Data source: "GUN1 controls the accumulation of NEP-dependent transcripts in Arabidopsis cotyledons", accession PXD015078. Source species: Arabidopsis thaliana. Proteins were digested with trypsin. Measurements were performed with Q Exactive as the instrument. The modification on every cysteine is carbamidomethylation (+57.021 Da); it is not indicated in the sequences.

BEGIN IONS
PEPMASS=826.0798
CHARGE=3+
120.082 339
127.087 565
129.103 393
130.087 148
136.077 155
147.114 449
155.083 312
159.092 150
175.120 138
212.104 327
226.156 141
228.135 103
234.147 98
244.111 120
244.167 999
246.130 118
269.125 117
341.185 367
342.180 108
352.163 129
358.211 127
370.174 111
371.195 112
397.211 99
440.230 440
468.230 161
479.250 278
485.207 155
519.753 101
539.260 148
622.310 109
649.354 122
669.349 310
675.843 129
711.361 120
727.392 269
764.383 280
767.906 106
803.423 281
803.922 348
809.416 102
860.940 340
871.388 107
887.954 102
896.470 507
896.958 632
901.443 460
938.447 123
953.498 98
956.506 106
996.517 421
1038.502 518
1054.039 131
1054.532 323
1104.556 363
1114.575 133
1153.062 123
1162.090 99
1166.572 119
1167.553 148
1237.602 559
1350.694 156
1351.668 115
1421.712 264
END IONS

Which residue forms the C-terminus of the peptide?
The residue is lysine (K).

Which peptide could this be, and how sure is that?
GPNTDSLADALAIAQHHDAVSGTSK
Match confidence: 99%

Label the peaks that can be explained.
y1	147.114
y2	234.147
y5	479.250
y7	649.354
y8	764.383
y9	901.443
y10	1038.502
y10^2	519.753
y11	1166.572
y12	1237.602
y13	1350.694
y13^2	675.843
y14	1421.712
y14^2	711.361
y15^2	767.906
y16^2	803.423
y17^2	860.940
y18^2	896.470
y20^2	996.517
y21^2	1054.039
y22^2	1104.556
b2	155.083
b3	269.125
b4	370.174
b5	485.207
b9	871.388
y1-18	129.103
y1-17	130.087
y3-18^2	159.092
y18-17^2	887.954
y23-17^2	1153.062
b4-18	352.163
a2	127.087
a4	342.180
PN internal	212.104
LADA internal	371.195
y16^2 13C	803.922
y21^2 13C	1054.532

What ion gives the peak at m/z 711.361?
Peak m/z 711.361 -> y14^2: the last 14 residues (AIAQHHDAVSGTSK), charge 2+.

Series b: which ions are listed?
b2, b3, b4, b5 and b9.